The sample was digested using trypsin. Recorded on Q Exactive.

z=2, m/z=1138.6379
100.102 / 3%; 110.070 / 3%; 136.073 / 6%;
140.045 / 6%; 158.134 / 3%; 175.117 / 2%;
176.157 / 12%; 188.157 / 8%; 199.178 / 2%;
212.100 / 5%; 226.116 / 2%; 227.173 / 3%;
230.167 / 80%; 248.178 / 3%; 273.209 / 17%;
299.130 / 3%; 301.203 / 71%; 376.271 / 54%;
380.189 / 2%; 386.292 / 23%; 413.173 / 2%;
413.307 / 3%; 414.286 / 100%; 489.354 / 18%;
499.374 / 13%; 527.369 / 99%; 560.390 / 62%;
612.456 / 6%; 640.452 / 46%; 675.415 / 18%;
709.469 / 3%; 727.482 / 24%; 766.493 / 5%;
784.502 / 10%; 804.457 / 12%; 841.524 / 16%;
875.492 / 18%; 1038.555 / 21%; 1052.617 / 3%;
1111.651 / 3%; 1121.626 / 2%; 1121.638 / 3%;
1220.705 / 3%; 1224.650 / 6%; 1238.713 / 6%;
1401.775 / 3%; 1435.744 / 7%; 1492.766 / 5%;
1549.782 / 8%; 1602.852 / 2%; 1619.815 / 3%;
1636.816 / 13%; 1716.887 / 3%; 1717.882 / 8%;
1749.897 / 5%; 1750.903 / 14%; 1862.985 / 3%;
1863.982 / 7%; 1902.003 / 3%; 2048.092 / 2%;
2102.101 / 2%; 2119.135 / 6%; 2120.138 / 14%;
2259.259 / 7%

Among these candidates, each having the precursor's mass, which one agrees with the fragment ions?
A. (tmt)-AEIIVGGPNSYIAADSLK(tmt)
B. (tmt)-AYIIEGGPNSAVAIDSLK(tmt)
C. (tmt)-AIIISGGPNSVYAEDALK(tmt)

Candidate C.

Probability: 99%
Identified fragments:
414.286	b2
527.369	b3
230.167	whole tag
301.203	b1
560.390	y3
376.271	y1
640.452	b4
727.482	b5
386.292	a2
1038.555	y7
875.492	y6
489.354	y2
675.415	y4
273.209	a1
841.524	b7
499.374	a3
1636.816	y14
804.457	y5
784.502	b6
1549.782	y13
1435.744	y11
1863.982	y16 iso1
1224.650	y9
136.073	immonium Y
612.456	a4
1238.713	b11
1749.897	y15
212.100	PN internal
1492.766	y12
766.493	b6-H2O
1220.705	b11-H2O
709.469	b5-H2O
1401.775	b12
1862.985	y16
1716.887	b15
299.130	PNS internal
1052.617	b9
227.173	II internal
1121.638	b10-H2O
199.178	II-CO internal